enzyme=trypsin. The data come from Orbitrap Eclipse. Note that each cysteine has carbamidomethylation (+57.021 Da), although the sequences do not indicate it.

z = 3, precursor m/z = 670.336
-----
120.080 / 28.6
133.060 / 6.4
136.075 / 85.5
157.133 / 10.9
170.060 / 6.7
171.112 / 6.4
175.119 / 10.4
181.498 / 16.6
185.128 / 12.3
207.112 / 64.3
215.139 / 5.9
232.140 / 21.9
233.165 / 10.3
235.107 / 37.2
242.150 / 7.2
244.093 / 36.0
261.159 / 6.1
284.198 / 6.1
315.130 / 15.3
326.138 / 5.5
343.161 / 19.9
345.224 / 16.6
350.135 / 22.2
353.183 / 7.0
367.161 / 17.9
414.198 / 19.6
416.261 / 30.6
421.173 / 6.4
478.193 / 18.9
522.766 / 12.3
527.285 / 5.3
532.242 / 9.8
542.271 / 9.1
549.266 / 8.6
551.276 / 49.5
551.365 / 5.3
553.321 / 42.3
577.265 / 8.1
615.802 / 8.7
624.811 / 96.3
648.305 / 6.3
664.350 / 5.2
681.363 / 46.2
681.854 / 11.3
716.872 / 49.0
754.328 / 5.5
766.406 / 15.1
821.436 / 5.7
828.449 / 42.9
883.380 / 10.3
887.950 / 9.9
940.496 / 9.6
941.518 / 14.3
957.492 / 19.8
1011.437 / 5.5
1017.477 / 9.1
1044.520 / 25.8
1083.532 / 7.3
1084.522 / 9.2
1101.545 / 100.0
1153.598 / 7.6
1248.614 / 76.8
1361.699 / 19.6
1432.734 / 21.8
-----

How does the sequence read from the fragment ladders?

Precursor m/z 670.336, charge 3+, neutral mass 2007.986 Da.

Take water plus a proton (19.018) as the start and read the y series from the C-terminus:
y1 175.119: +156.101 = R
y2 232.140: +57.021 = G
y3 345.224: +113.084 = L/I
y4 416.261: +71.037 = A
y5 553.321: +137.060 = H
y7 828.449: +275.128 = possibly F + Q, or K + M(+15.99)
y8 957.492: +129.043 = E
y9 1044.520: +87.028 = S
y10 1101.545: +57.025 = G
y11 1248.614: +147.069 = F
y12 1361.699: +113.085 = L/I
y13 1432.734: +71.035 = A
Taking the last y ion from MH+ leaves 576.26 = an unassigned stretch

b series read N-terminus first; origin at a proton (1.007):
b2 235.107: +234.100 = possibly A + Y, or F + S, or H + P
b3 350.135: +115.028 = D
b4 478.193: +128.058 = Q
b5 577.265: +99.072 = V
b6 648.305: +71.040 = A

Putting the steps together: <234.100>DQVALFGSE<275.128>HALGR. This is not a full sequence. L = Leu or Ile.

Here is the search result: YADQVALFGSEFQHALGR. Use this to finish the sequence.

Gap 234.100 -> YA (234.100)
Gap 275.128 -> FQ (275.127)
Its calculated mass is 2007.980 Da, and the precursor gives 2007.986.

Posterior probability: 99%
Labelled peaks: 1101.545 is y10, 624.811 is y11++, 136.075 is immonium Y, 1248.614 is y11, 207.112 is a2, 551.276 is y10++, 716.872 is y13++, 828.449 is y7, 553.321 is y5, 235.107 is b2, 244.093 is internal DQ, 416.261 is y4, 120.080 is immonium F, 1044.520 is y9, 350.135 is b3, 232.140 is y2, 1432.734 is y13, 343.161 is internal DQV, 957.492 is y8, 1361.699 is y12, 414.198 is internal ADQV, 478.193 is b4, 345.224 is y3, 315.130 is internal ADQ, 766.406 is y14++, 185.128 is internal AL, 522.766 is y9++, 157.133 is internal AL-CO, 175.119 is y1, 233.165 is internal LF-CO, 887.950 is y16++, 1084.522 is y10-NH3, 542.271 is y10-H2O++, 615.802 is y11-H2O++, 549.266 is a5, 577.265 is b5, 1083.532 is y10-H2O, 242.150 is internal ALG, 421.173 is internal FGSE, 171.112 is internal VA, 648.305 is b6, 261.159 is internal LF, 284.198 is internal VAL, 821.436 is y15-H2O++, 664.350 is y6-NH3